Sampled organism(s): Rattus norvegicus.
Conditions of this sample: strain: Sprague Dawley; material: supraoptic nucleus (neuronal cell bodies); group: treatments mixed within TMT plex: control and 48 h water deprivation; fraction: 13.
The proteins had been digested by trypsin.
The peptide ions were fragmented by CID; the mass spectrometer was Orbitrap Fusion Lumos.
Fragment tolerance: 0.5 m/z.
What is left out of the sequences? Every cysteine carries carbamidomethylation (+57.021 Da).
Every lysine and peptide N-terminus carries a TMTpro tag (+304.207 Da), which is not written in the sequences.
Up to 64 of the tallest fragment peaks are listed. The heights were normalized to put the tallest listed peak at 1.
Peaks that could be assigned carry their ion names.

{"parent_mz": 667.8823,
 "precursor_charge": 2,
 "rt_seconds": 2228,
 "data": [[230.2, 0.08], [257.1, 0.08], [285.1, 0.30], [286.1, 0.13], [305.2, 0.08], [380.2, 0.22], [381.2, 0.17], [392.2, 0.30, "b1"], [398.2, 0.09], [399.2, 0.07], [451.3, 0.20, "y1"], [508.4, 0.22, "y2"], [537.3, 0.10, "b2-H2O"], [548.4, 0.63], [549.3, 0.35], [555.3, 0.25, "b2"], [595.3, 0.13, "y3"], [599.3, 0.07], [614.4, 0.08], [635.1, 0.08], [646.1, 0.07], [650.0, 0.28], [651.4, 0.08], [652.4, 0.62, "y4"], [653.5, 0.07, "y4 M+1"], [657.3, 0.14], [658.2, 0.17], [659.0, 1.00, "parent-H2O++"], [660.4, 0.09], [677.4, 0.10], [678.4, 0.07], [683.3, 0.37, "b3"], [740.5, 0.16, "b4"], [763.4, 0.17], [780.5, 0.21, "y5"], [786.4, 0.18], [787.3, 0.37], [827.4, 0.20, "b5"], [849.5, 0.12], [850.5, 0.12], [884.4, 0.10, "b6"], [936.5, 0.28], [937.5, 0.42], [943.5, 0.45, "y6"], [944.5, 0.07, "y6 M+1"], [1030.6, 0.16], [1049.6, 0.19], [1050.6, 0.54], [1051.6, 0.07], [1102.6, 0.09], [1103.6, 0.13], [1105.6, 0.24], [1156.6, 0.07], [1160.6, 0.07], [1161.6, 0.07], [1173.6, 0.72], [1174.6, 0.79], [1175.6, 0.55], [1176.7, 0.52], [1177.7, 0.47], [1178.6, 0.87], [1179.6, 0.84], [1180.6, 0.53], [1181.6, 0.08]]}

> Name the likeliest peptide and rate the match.
SYQGSGK, probability 99%

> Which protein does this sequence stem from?
Metabotropic glutamate receptor 1 (Grm1, P23385), residues 936 to 942.